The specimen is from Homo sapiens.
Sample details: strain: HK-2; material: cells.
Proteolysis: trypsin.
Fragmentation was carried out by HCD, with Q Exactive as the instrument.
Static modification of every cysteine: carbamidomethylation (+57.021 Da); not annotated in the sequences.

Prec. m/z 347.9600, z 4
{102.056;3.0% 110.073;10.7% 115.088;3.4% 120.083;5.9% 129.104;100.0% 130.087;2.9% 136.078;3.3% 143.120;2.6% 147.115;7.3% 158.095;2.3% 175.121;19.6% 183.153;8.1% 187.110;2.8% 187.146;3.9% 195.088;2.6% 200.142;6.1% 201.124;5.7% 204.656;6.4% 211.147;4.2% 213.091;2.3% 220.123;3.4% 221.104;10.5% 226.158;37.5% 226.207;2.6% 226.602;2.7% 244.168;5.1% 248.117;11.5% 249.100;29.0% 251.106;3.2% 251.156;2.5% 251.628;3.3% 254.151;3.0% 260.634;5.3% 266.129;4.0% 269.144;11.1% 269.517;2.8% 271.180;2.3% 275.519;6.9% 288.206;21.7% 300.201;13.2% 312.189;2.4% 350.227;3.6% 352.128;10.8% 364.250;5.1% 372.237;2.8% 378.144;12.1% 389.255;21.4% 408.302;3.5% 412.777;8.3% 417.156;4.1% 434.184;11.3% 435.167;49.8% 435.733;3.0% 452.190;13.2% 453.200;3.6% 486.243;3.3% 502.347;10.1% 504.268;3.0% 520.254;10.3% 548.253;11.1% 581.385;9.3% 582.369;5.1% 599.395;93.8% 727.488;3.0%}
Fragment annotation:
Imm-E 102.056
Imm-H 110.073
y1-NH3+ 158.095
y1+ 175.121
int(LP-CO) 183.153
int(LP) 211.147
int(PK) 226.158
b4++ 226.602
b2-H2O+ 248.117
b2-NH3+ 249.100
b2+ 266.129
y2-NH3+ 271.180
y7+++ 275.519
y2+ 288.206
y5++ 300.201
y6++ 364.250
b3-NH3+ 378.144
y3+ 389.255
y7++ 412.777
b4-H2O+ 434.184
b4-NH3+ 435.167
b8-NH3++ 435.733
b4+ 452.190
y4+ 502.347
b5-NH3+ 548.253
y5-H2O+ 581.385
y5-NH3+ 582.369
y5+ 599.395
y6+ 727.488
Peptide matches:
1. QHEGLPKPLTLR (confidence 0.99)
Formula: C62H105N19O17
Monoisotopic mass: 1387.7936 Da
Neutral mass: 1387.811 Da
Residues the ladder does not order: Q1-H2, E3-G4